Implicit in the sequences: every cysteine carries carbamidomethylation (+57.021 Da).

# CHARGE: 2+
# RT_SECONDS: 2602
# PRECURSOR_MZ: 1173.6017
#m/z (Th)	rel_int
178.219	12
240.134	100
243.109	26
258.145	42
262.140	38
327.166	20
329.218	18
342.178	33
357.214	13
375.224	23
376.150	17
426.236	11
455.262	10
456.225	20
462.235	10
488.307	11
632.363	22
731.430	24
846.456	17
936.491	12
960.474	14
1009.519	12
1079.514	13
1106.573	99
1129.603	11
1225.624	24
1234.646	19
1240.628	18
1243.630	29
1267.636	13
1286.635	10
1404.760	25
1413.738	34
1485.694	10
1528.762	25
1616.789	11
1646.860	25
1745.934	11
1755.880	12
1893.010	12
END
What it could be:
  ASVVSFNIDGIHPYDVGSIIDK, probability 0.99
Modifications: none
Formula: C106H164N26O34
Theoretical neutral mass: 2345.1903 Da
Matched intensity: 66%
Backbone bonds with an ion: 14 of 21
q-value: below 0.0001
Taxon: Flavobacterium johnsoniae
Assigned peaks:
b3-H2O 240.134
b3 258.145
y2 262.140
a4 329.218
b4 357.214
y3 375.224
internal PYD 376.150
b5-H2O 426.236
internal SFNI 462.235
y4 488.307
y6 632.363
y7 731.430
y8 846.456
y9 1009.519
y10 1106.573
y11-H2O 1225.624
b12 1240.628
y11 1243.630
y13 1413.738
y14 1528.762
y16 1755.880
Probably mixed in: NQVLFVNQGINLAANSNVYLR [z=2] - b2 243.109, b3 342.178, b4 455.262, y8 936.491, y11 1234.646, y13 1404.760, y15 1646.860, y16 1745.934, y17 1893.010

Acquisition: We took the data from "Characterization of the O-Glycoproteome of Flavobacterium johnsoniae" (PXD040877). Species of origin: Flavobacterium johnsoniae UW101. Sample conditions: strain: UW101; extract: SDS-PAGE gel bands, trypsin digest. Proteins were subjected to digestion with trypsin. The spectra were recorded on Orbitrap Fusion Lumos.